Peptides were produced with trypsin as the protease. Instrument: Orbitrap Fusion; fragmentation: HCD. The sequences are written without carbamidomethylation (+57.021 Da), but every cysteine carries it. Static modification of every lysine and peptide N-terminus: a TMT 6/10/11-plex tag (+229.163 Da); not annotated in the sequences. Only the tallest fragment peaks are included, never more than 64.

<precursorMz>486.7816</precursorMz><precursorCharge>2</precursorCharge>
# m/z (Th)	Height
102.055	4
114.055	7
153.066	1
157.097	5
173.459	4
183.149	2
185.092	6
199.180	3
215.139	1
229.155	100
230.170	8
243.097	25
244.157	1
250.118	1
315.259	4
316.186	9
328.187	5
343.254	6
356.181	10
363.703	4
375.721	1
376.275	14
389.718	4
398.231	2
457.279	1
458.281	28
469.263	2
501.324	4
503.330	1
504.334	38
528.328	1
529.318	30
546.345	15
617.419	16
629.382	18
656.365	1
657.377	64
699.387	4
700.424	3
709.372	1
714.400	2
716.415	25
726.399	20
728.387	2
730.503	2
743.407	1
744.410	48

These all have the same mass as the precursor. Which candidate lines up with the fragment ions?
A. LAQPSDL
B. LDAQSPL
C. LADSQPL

B, namely LDAQSPL. Matched fragment ions of the b and y series: 1 for A, 7 for B and 4 for C.

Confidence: 0.95
Peak assignments: 229.155 -> y2, 657.377 -> b4, 744.410 -> b5, 529.318 -> b3, 458.281 -> b2, 716.415 -> a5, 726.399 -> b5-18, 629.382 -> a4, 316.186 -> y3, 230.170 -> intact tag, 185.092 -> internal-SP, 343.254 -> b1, 157.097 -> internal-SP-28, 315.259 -> a1, 501.324 -> a3